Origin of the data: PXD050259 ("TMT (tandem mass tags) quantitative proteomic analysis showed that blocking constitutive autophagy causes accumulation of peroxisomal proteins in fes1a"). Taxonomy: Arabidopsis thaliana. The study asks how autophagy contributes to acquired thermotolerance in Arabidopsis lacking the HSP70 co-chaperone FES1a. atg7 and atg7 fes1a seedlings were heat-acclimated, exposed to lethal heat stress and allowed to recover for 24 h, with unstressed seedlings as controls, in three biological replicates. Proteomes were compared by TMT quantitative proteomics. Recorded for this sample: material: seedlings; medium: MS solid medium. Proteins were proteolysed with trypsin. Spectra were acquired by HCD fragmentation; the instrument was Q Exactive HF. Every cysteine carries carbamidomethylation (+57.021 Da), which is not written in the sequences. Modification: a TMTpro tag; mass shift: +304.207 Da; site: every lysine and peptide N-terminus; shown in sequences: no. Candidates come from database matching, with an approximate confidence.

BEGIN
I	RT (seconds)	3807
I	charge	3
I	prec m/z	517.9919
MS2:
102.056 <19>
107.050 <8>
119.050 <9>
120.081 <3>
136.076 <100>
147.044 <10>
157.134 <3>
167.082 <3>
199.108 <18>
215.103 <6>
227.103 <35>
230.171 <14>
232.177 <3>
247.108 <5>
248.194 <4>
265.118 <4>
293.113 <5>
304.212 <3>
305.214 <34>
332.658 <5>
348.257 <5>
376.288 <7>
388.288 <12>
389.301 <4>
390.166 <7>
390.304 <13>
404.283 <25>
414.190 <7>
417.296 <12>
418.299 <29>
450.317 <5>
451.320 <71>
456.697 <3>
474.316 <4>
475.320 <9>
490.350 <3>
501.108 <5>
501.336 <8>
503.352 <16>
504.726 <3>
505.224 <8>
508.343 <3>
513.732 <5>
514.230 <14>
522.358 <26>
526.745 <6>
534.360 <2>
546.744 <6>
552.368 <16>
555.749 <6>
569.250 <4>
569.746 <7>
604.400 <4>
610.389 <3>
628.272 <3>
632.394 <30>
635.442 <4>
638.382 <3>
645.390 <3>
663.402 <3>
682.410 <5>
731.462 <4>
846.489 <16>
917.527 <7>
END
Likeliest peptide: VVEVDALAK [almost certain]
Elemental formula: C58[13C]14H124N12[15N]4O20; Calculated monoisotopic mass: 1550.9529 Da; Intensity explained: 36%; Bonds covered: 8 of 8; Neutral mass: 1550.954 Da; Stretches of unproven order: none
Ions assigned: 451.320 = y(1) | 522.358 = y(2) | 635.442 = y(3) | 404.283 = b(1) | 503.352 = b(2) | 632.394 = b(3) | 731.462 = b(4) | 846.489 = b(5) | 917.527 = b(6) | 376.288 = a(1) | 604.400 = a(3) | 102.056 = E immonium | 305.214 = intact tag